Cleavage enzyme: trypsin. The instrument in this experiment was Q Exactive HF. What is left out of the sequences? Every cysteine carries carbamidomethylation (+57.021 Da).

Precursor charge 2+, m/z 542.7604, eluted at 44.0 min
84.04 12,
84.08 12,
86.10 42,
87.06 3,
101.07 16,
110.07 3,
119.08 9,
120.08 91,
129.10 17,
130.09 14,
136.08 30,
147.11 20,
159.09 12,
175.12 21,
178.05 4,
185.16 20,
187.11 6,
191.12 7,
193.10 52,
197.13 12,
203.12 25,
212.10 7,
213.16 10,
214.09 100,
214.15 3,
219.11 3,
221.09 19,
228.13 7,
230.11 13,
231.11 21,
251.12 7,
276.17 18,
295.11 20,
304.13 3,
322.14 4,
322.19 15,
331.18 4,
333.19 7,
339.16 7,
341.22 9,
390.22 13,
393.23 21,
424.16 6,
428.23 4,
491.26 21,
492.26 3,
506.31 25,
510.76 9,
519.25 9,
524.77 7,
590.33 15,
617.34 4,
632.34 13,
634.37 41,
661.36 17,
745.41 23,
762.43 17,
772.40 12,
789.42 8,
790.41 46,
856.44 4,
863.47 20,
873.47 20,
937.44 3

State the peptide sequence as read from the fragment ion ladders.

The uncharged mass of the precursor at m/z 542.7604 (2+) is 1083.506 Da.

y ladder, read from the C-terminal end, beginning with water plus a proton (19.018):
y1 147.11: +128.09 = K
y2 333.19: +186.08 = W
y3 390.22: +57.03 = G
y4 491.26: +101.04 = T
y5 590.33: +99.07 = V
y6 661.36: +71.03 = A
y7 790.41: +129.05 = tentatively E
y8 937.44: +147.03 = M(+15.99)
MH+ minus the last y ion: 147.07 = F

We read the b series from the N-terminus, starting from a proton (1.007):
b2 295.11: +294.10 = a gap that could be F + M(+15.99), or M + Y
b3 424.16: +129.05 = tentatively E

Reading, N- to C-terminus: FM[+15.9949]<129.05>AVTGWK (unresolved stretches are given as masses).

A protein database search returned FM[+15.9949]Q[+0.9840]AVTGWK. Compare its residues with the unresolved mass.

129.05: Q[+0.9840], 129.043 by calculation
The whole peptide comes to 1083.506 Da, against 1083.506 measured.

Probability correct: 99%
What each peak is: 147.11 (y1 +K), 333.19 (y2 +W), 390.22 (y3 +G), 491.26 (y4 +T), 590.33 (y5 +V), 661.36 (y6 +A), 790.41 (y7 +Q[+0.9840]), 937.44 (y8 +M[+15.9949]), 295.11 (b2 +FM[+15.9949]), 424.16 (b3 +Q[+0.9840]), 129.10 (y1-H2O), 130.09 (y1-NH3), 322.19 (y6-H2O++), 772.40 (y7-H2O), 231.11 (b2-CH4SO), 510.76 (p-CH4SO++), 84.08 (immonium K-NH3), 120.08 (immonium F), 159.09 (immonium W)